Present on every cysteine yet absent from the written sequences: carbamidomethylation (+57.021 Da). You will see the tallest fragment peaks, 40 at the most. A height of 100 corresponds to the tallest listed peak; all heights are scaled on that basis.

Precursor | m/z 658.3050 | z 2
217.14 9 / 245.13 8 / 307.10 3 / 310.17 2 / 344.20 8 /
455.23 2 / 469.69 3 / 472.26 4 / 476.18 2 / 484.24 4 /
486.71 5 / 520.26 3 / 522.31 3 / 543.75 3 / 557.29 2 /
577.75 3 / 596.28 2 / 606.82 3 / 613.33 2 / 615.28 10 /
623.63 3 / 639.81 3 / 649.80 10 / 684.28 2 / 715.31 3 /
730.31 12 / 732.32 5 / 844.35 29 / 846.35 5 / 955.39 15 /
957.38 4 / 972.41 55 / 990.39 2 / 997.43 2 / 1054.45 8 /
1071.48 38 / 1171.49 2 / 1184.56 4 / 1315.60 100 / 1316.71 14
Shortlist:
- MLVQNDMSSYK - 99%
Elemental formula: C55H90N14O19S2
Monoisotopic mass: 1314.5948 Da
Error: +0.5 ppm
Explained intensity: 81%
Bond coverage: 8 of 10
Protein: Acyl-coenzyme A synthetase ACSM3, mitochondrial (Acsm3, Q3UNX5)
Location: 326-336
Protein's organism: Mus musculus
Precursor neutral mass: 1314.595 Da
Order not fixed by the main ion series: Y10-K11
Interpreted peaks: {"parent": 1315.60, "y(8)": 972.41, "y(9)": 1071.48, "y(7)": 844.35, "y(8)-NH3": 955.39, "y(6)": 730.31, "parent-NH3++": 649.80, "y(5)": 615.28, "a(2)": 217.14, "y(9)-NH3": 1054.45, "b(3)": 344.20, "b(2)": 245.13, "y(8)++": 486.71, "y(4)": 484.24, "y(10)": 1184.56, "b(4)": 472.26, "b(4)-NH3": 455.23, "y(2)": 310.17}

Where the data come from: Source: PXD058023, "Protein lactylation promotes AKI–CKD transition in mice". The sample under study is from Mus musculus. The proteins were cleaved with trypsin. Data were collected on timsTOF Pro. Where isotope peaks gave a fragment's charge, it was converted to its singly charged m/z.